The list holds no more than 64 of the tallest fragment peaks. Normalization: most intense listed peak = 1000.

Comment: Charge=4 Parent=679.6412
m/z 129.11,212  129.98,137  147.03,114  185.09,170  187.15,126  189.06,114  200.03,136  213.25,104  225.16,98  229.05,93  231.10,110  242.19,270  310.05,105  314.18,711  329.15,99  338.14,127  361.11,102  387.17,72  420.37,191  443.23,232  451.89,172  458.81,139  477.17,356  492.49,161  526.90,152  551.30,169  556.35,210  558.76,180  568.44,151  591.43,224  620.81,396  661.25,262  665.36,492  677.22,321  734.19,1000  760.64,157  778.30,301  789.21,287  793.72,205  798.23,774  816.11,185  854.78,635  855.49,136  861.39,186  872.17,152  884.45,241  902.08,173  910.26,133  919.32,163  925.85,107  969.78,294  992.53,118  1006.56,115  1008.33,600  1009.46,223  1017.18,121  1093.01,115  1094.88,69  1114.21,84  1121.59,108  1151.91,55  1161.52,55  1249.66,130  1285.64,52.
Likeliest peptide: (ac)-ASHVDLLTELQLLEKVPTLERLR
Certainty: 99%
Formula: C121H207N33O37
Monoisotopic mass: 2714.5331 Da
Precursor mass error: +1.0 ppm
Bonds covered: 12 of 22
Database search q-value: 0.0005
Observed mass: 2714.536 Da
Stretches of unproven order: A1-H3, D5-L6, E14-K15, P17-R23
Peaks accounted for:
m/z 129.11,212[n/a]  129.98,137[n/a]  147.03,114[n/a]  185.09,170[n/a]  187.15,126[n/a]  189.06,114[n/a]  200.03,136[n/a]  213.25,104[n/a]  225.16,98[n/a]  229.05,93[n/a]  231.10,110[n/a]  242.19,270[n/a]  310.05,105[a3]  314.18,711[n/a]  329.15,99[n/a]  338.14,127[b3]  361.11,102[n/a]  387.17,72[n/a]  420.37,191[n/a]  443.23,232[n/a]  451.89,172[n/a]  458.81,139[n/a]  477.17,356[n/a]  492.49,161[y8++]  526.90,152[n/a]  551.30,169[n/a]  556.35,210[y9++ or y4-NH3]  558.76,180[n/a]  568.44,151[n/a]  591.43,224[n/a]  620.81,396[y10++]  661.25,262[n/a]  665.36,492[b6]  677.22,321[y11++]  734.19,1000[y12++]  760.64,157[y19+++]  778.30,301[b7]  789.21,287[n/a]  793.72,205[y20+++ or b14-H2O++]  798.23,774[y13++]  816.11,185[n/a]  854.78,635[y14++]  855.49,136[n/a]  861.39,186[b8-H2O]  872.17,152[n/a]  884.45,241[y7]  902.08,173[n/a]  910.26,133[n/a]  919.32,163[y15++]  925.85,107[n/a]  969.78,294[y16++]  992.53,118[n/a]  1006.56,115[b18-H2O++]  1008.33,600[b9]  1009.46,223[b9 13C]  1017.18,121[n/a]  1093.01,115[n/a]  1094.88,69[n/a]  1114.21,84[n/a]  1121.59,108[b10]  1151.91,55[n/a]  1161.52,55[n/a]  1249.66,130[b11]  1285.64,52[n/a].

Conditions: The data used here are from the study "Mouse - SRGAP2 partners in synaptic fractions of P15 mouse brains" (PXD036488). Organism: Mus musculus. Protease: trypsin. Fragmentation: HCD; instrument: Orbitrap Fusion. The fragment scans are low resolution (about ±0.5 m/z).